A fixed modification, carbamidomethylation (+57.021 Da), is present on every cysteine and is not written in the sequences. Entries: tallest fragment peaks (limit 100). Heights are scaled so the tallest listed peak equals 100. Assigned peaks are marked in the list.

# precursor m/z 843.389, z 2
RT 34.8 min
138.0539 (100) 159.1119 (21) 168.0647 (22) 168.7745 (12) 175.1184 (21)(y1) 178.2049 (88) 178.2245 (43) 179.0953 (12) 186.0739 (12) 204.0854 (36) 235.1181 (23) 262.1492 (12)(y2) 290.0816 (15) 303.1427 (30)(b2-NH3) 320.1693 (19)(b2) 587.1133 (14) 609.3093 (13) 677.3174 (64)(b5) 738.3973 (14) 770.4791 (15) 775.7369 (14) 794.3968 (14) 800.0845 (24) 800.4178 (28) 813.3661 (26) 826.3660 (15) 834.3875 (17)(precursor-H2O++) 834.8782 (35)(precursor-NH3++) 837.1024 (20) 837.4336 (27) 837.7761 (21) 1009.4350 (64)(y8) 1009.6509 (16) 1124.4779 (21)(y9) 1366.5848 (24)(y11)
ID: YRLEDSVTYHCSR [fairly confident, 90%]
Molecular formula: C71H108N22O24S | Calculated monoisotopic mass: 1684.7628 Da | Intensity explained: 32% | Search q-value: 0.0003 | Observed mass: 1684.763 Da | Residues whose order the peaks leave open: Y1-R2, L3-E4, S6-C11

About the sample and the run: The biological material was derived from Macaca mulatta. Digestion enzyme: trypsin. Instrument: Orbitrap Fusion Lumos; fragmentation: HCD.